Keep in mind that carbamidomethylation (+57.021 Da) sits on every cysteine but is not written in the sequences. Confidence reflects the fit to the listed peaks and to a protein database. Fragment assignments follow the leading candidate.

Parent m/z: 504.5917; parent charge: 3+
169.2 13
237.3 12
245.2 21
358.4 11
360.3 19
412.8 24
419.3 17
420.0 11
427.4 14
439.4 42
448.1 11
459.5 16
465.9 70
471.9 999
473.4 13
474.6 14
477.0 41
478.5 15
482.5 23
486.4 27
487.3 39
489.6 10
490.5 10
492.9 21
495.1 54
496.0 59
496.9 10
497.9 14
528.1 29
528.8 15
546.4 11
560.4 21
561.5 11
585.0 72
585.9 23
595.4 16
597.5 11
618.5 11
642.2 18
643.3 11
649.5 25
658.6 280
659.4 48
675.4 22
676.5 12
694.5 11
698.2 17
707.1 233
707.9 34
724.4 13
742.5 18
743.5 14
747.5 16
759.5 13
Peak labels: 560.4 [y5], 675.4 [y6 +D], 585.0 [y10²⁺], 658.6 [y11²⁺ +F], 707.1 [y12²⁺ +P], 477.0 [b8²⁺], 676.5 [y6+i]
Best hit: VPFLNEHDSLANR [99%]
Molecular formula: C66H102N20O21 | Calculated mass: 1510.7528 Da | Precursor error: +0.3 ppm | Explained intensity: 26% | Backbone bonds with an ion: 5 of 12 | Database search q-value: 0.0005 | Precursor neutral mass: 1510.753 Da | Residues whose order the peaks leave open: L4-H7, S9-R13

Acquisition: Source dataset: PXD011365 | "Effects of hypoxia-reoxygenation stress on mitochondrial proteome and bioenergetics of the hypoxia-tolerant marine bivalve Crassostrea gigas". Source organism: Magallana gigas. The sample: material: gill mitochondria; extract: phosphoprotein-enriched mitochondrial proteins. Digested with trypsin. Fragment m/z values are accurate only to about 0.5.